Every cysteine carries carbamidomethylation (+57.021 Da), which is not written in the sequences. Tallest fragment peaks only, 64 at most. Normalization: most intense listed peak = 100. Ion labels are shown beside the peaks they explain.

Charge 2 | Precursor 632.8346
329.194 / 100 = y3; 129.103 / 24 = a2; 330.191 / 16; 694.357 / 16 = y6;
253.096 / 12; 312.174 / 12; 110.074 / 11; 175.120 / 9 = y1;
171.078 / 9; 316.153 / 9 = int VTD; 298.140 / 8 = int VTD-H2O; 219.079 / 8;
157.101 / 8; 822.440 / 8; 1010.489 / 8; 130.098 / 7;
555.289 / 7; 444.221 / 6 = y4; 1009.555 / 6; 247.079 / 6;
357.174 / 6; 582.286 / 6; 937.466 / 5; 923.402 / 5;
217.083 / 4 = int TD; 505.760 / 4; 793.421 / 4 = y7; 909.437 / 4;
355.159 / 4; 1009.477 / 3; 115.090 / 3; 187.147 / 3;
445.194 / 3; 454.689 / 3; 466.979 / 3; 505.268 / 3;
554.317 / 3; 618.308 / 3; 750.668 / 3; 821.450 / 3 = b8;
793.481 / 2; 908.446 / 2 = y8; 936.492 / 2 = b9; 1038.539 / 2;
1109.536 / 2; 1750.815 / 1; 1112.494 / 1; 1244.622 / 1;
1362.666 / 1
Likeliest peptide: GVVTDVIHDPGR, very high
Mods: none
Mass error: -2.0 ppm
Matched intensity: 49%
Bonds covered: 6 of 11
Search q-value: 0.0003
Precursor neutral mass: 1263.655 Da

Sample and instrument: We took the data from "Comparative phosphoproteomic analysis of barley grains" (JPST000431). The sample: organism: Hordeum vulgare; material: seed embryo; extract: phosphopeptide enrichment (HAMMOC). Digestion protease: trypsin. The instrument was TripleTOF 5600.